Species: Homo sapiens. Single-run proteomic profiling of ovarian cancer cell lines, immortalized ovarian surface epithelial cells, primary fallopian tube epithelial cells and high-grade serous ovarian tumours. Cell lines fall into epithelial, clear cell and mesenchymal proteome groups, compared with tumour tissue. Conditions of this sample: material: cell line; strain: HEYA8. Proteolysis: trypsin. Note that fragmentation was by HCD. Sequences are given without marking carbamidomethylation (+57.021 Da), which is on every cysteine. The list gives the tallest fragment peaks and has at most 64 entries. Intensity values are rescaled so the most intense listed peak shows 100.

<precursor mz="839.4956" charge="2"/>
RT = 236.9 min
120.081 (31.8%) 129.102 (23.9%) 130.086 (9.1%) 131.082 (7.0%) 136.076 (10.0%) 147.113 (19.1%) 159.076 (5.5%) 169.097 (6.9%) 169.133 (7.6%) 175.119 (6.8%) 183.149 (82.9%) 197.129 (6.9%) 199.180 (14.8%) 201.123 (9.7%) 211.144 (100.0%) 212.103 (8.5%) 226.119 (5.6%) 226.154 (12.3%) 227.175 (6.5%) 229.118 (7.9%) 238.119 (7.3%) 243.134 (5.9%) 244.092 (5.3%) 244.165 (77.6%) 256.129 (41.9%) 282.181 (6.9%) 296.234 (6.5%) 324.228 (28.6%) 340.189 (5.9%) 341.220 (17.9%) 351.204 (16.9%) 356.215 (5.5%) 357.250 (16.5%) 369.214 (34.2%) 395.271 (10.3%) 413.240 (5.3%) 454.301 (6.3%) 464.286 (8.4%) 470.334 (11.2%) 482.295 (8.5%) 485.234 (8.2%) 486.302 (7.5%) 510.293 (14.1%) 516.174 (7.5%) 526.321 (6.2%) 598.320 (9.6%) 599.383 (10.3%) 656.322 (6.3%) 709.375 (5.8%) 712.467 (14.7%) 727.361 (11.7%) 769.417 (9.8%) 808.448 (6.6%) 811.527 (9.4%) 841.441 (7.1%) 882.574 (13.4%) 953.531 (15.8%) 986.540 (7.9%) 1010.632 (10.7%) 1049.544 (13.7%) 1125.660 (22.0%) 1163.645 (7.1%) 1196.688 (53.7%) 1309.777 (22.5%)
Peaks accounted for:
147.11	y1
244.17	y2
357.25	y3
470.33	y4
599.38	y5
712.47	y6
811.53	y7
882.57	y8
1010.63	y9
1125.66	y10
1196.69	y11
1309.78	y12
159.08	b2
256.13	b3
369.21	b4
482.30	b5
129.10	y1-H2O
130.09	y1-NH3
226.15	y2-H2O
238.12	b3-H2O
351.20	b4-H2O
464.29	b5-H2O
131.08	a2
341.22	a4
454.30	a5
169.10	int(AP)
183.15	int(PL-CO)
199.18	int(LI-CO)
211.14	int(PL)
227.18	int(LI)
243.13	int(LQ[Deamidated])
244.09	int(DQ)
282.18	int(APL)
324.23	int(PLI)
413.24	int(LIAD)
510.29	int(PLIAD)
Potential peptides:
  SAPLIADQAVLQ[Deamidated]LLPK | near certain
Calculated mass: 1676.9713 Da
Cleavages seen: 14 of 15
From protein: Neutral cholesterol ester hydrolase 1 (NCEH1, Q6PIU2)
Taxon: Homo sapiens
Observed mass: 1676.977 Da
Stretches of unproven order: S1-A2